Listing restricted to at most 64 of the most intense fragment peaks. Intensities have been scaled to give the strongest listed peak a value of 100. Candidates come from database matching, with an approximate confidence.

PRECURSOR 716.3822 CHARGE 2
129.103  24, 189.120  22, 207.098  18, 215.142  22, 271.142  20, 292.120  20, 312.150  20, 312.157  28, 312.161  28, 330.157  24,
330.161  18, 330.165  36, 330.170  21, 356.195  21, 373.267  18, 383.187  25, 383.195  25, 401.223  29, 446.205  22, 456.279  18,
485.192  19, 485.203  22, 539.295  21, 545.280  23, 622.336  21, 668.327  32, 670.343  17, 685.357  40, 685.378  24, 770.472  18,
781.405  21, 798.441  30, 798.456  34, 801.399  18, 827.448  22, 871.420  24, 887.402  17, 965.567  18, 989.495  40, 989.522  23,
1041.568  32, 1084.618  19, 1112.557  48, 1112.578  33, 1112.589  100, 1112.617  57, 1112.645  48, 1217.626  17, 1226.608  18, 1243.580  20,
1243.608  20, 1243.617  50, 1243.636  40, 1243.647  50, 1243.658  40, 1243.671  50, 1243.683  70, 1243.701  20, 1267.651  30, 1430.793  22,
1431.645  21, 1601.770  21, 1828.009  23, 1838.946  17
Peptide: LTDLNQIKDAMVA (prob. 99%)
Modified residues: none
Formula: C61H106N16O21S
Theoretical neutral mass: 1430.7439 Da
Precursor error: +4.1 ppm
Explained intensity: 33%
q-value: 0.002
Source protein: T-cell immunomodulatory protein (ITFG1, Q8TB96)
Location: 387-399
Residues whose order the peaks leave open: L1-T2, N5-Q6, K8-D9, V12-A13
Peaks accounted for:
129.103  24 = unknown, 189.120  22 = y2, 207.098  18 = unknown, 215.142  22 = b2, 271.142  20 = unknown, 292.120  20 = unknown, 312.150  20 = unknown, 312.157  28 = b3-H2O, 312.161  28 = unknown, 330.157  24 = unknown,
330.161  18 = unknown, 330.165  36 = b3, 330.170  21 = int(TDL), 356.195  21 = int(LNQ), 373.267  18 = unknown, 383.187  25 = unknown, 383.195  25 = unknown, 401.223  29 = unknown, 446.205  22 = int(KDAM), 456.279  18 = unknown,
485.192  19 = unknown, 485.203  22 = unknown, 539.295  21 = b5-H2O, 545.280  23 = unknown, 622.336  21 = b11^2+, 668.327  32 = b6-NH3, 670.343  17 = unknown, 685.357  40 = b6, 685.378  24 = unknown, 770.472  18 = unknown,
781.405  21 = b7-NH3, 798.441  30 = b7, 798.456  34 = unknown, 801.399  18 = unknown, 827.448  22 = unknown, 871.420  24 = unknown, 887.402  17 = unknown, 965.567  18 = unknown, 989.495  40 = y9, 989.522  23 = unknown,
1041.568  32 = b9, 1084.618  19 = y10-H2O, 1112.557  48 = unknown, 1112.578  33 = unknown, 1112.589  100 = b10, 1112.617  57 = unknown, 1112.645  48 = unknown, 1217.626  17 = y11, 1226.608  18 = b11-NH3, 1243.580  20 = unknown,
1243.608  20 = unknown, 1243.617  50 = unknown, 1243.636  40 = b11, 1243.647  50 = unknown, 1243.658  40 = unknown, 1243.671  50 = unknown, 1243.683  70 = unknown, 1243.701  20 = unknown, 1267.651  30 = unknown, 1430.793  22 = unknown,
1431.645  21 = unknown, 1601.770  21 = unknown, 1828.009  23 = unknown, 1838.946  17 = unknown

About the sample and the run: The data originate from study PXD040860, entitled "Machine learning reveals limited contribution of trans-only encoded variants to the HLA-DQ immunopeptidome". The sample comes from Homo sapiens. Sample details: run type: fraction series; strain: IHW09063; material: HLA-homozygous B lymphoblastoid cells; medium: RPMI with 15% fetal bovine serum and sodium pyruvate; extract: HLA-DQ-bound peptides (SPVL3 antibody affinity eluate); fraction: RP-HPLC fraction 22. Enzyme: none (no digestion step). Instrument | TripleTOF 5600.